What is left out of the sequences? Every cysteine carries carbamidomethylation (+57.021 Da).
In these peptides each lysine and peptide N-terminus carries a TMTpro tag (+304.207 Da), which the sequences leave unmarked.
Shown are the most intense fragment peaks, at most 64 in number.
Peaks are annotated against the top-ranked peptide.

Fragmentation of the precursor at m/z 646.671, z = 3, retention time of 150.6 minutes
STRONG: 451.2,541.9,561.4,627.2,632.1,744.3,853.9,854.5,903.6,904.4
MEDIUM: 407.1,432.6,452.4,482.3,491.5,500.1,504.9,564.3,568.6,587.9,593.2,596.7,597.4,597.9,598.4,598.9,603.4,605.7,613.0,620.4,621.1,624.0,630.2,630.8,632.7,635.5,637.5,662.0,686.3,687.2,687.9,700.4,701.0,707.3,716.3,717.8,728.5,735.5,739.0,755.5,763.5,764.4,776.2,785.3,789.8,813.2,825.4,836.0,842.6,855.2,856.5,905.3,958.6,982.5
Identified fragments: y6 at 686.3; y8 at 856.5; b3 at 728.5; b7^2 at 541.9; b9^2 at 627.2; b11^2 at 744.3; b14^2 at 903.6; b8-18^2 at 561.4; y6 M+1 at 687.2
First choice: FFEGPVTGIFSGYVN
Posterior probability: 80%
Lower-ranked matches: -
Precursor neutral mass: 1936.991 Da

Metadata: Species of origin: Mus musculus. The proteins were cleaved with trypsin. Measured on Orbitrap Eclipse (CID). MS2 resolution: low (0.5 m/z tolerance).